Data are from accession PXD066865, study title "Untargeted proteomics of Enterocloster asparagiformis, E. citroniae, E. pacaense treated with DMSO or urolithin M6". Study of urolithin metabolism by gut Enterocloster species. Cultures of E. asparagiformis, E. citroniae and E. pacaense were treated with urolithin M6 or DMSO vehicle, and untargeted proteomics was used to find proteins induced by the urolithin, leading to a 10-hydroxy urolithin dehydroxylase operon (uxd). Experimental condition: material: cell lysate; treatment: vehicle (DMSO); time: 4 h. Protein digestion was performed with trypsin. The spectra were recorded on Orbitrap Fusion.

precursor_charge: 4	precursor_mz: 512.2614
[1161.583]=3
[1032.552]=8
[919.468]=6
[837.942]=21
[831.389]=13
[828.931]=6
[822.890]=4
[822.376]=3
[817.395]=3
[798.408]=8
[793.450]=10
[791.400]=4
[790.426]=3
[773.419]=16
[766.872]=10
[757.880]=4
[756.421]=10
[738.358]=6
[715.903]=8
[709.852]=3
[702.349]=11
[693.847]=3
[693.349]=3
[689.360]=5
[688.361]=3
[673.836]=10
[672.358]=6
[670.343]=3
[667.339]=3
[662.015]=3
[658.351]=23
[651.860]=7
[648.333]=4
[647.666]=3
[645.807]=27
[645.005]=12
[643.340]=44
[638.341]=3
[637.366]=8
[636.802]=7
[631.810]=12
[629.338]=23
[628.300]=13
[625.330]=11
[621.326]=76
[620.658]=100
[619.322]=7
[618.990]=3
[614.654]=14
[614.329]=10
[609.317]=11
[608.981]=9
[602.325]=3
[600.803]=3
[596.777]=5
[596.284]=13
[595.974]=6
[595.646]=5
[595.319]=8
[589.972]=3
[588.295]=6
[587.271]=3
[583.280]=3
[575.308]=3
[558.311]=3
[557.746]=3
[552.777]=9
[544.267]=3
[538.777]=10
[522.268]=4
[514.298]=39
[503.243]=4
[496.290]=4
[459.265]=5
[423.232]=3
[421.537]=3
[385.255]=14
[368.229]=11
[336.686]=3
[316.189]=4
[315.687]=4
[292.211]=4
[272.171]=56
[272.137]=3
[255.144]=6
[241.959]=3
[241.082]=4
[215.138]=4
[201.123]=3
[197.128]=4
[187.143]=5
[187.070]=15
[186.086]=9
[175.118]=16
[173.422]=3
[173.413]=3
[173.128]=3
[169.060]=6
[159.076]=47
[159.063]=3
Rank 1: DAGQEDKYRQVLEEIPR (prob. 0.99)
Chemical formula: C87H140N26O31
Backbone bonds with an ion: 11 of 16
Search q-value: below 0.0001
Observed mass: 2045.016 Da
Order taken from the database: D1-A2, G3-Q4, Y8-V11
Assignments:
- y15^3, 620.658
- y2, 272.171
- a2, 159.076
- y5, 643.340
- y4, 514.298
- b11^2, 645.807
- y13^2, 837.942
- y12^2, 773.419
- y1, 175.118
- b2, 187.070
- y3, 385.255
- b14^2, 831.389
- y3-NH3, 368.229
- y5-H2O, 625.330
- b12^2, 702.349
- b13^2, 766.872
- y6, 756.421
- internal GQ, 186.086
- y11^2, 715.903
- y10^2, 651.860
- b11-H2O^2, 636.802
- b2-H2O, 169.060
- y2-NH3, 255.144
- y13-H2O^2, 828.931
- y4-H2O, 496.290
- b14-H2O^2, 822.376
- b10-H2O^2, 587.271
- b12-H2O^2 isotope, 693.847
- b12-H2O^2, 693.349